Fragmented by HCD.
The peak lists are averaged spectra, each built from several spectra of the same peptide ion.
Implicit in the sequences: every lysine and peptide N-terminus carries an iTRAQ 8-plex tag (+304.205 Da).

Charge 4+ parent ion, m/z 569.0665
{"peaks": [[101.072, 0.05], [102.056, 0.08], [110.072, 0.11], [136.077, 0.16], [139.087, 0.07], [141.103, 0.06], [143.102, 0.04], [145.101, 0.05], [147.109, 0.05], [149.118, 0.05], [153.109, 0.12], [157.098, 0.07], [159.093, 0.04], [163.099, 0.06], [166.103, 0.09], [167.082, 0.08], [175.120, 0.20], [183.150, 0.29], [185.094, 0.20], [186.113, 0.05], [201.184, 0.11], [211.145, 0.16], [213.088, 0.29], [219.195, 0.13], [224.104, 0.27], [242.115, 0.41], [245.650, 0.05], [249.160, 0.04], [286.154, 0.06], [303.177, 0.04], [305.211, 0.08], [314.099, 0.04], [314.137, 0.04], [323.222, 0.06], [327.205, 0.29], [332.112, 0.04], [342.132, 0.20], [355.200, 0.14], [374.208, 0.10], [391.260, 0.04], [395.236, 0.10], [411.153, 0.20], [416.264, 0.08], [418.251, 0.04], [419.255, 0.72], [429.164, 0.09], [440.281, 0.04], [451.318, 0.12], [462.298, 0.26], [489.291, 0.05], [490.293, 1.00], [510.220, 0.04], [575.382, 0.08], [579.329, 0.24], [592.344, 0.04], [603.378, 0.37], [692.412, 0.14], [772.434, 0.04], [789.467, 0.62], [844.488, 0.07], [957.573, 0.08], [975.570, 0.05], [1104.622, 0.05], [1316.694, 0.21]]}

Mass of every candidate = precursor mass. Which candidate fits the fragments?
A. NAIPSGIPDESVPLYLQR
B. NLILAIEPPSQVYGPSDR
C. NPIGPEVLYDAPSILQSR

Choice A, NAIPSGIPDESVPLYLQR. Compare the matched b and y ions: 15 for A, 2 for B and 2 for C.

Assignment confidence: very strong
Labelled peaks: b2 at 490.293 | b1 at 419.255 | y6 at 789.467 | PSG internal at 242.115 | b3 at 603.378 | PD internal at 213.088 | IP-CO internal at 183.150 | PSG-H2O internal at 224.104 | a2 at 462.298 | y4 at 579.329 | y11 at 1316.694 | PDE internal at 342.132 | y1 at 175.120 | PS internal at 185.094 | IP internal at 211.145 | imm. Y at 136.077 | IPSG internal at 355.200 | y5 at 692.412 | PLY internal at 374.208 | y6++ at 395.236 | PDES internal at 429.164 | imm. E at 102.056 | PS-H2O internal at 167.082 | y3 at 416.264 | a3 at 575.382 | tag ion at 305.211 | b7 at 957.573 | PS-CO internal at 157.098 | b6 at 844.488 | y2-NH3 at 286.154 | y9 at 1104.622 | y8 at 975.570 | imm. Q at 101.072 | a1 at 391.260 | y6-NH3 at 772.434 | DES internal at 332.112 | DES-H2O internal at 314.099 | y2 at 303.177